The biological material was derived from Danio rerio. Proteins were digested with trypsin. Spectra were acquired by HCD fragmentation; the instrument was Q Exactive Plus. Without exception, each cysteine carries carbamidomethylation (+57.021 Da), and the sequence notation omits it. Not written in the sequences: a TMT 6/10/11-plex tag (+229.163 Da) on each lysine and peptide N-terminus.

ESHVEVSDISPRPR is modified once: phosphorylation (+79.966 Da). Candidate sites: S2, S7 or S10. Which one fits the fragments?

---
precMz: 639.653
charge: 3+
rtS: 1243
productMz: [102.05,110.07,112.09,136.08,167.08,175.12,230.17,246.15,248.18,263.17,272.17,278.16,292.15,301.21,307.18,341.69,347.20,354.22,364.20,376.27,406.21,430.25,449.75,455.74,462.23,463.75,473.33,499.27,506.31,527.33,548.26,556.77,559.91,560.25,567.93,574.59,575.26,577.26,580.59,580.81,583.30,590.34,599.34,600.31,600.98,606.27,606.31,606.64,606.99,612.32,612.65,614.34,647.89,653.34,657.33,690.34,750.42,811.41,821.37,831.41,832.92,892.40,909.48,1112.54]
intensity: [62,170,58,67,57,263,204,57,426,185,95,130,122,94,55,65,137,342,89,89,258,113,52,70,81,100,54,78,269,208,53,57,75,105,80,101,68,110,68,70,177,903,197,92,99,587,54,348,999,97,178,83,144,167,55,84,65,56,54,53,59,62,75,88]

S10 fits b(8)(2+) at 556.77 and b(8) at 1112.54; the alternative, S7, fails to. Supporting ion data: b(3)(2+) at 292.15, b(5)(2+) at 406.21 and b(3) at 583.30. Fit: S10, not S2. Site assignment: S10 (ESHVEVSDIS[Phospho]PRPR).

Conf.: 99%
What each peak is:
ion	m/z
y(1)	175.12
y(2)	272.17
y(4)(2+)	263.17
b(3)	583.30
b(3)(2+)	292.15
b(4)(2+)	341.69
b(5)	811.41
b(5)(2+)	406.21
b(6)(2+)	455.74
b(8)	1112.54
b(8)(2+)	556.77
y(6)-98(2+)	354.22
y(8)-98	909.48
parent-98(3+)	606.99
immonium E	102.05
immonium H	110.07
immonium R-17	112.09
whole tag	230.17